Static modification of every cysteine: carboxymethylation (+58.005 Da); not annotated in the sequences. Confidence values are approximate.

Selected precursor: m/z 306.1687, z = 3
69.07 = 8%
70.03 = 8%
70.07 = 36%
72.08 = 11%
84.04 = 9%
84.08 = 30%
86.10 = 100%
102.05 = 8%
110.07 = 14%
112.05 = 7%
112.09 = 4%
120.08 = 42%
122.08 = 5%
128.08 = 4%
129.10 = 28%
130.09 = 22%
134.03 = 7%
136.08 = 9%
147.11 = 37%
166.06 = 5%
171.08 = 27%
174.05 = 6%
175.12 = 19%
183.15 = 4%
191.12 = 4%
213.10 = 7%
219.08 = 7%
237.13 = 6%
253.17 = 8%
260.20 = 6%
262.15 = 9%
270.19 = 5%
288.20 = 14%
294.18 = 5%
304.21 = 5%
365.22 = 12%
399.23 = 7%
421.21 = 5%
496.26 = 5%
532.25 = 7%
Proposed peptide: IREPCLK, probability 99%
Mods: only the fixed ones; Monoisotopic mass: 915.4848 Da; Error: -0.6 ppm; Matched intensity: 55%; Bond coverage: 5 of 6; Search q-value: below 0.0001; Precursor neutral mass: 915.484 Da; Order taken from the database: I1-R2
Interpreted peaks: immonium P at 70.07, immonium E-18 at 84.04, immonium K-17 at 84.08, immonium L/I at 86.10, immonium E at 102.05, immonium R-17 at 112.09, y1-18 at 129.10, y1-17 at 130.09, y1 at 147.11, b3-18^2+ at 191.12, b2-17 at 253.17, y2 at 260.20, b2 at 270.19, b3 at 399.23, y3 at 421.21

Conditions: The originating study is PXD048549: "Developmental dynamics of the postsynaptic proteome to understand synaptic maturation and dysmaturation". The study covers Callithrix jacchus and Mus musculus. The study tracks how the protein composition of the postsynaptic density changes during brain development in mice (2 to 12 weeks) and common marmosets (0 to 24 months) using label-free proteomics of purified postsynaptic density fractions. This dataset holds a single marmoset brain run, so it supports no within-dataset comparison. Experimental condition: health: normal; time: adult; extract: postsynaptic density fraction. Proteolytic enzyme: trypsin. The fragmentation method was HCD, and the measurements were made on Q Exactive HF-X.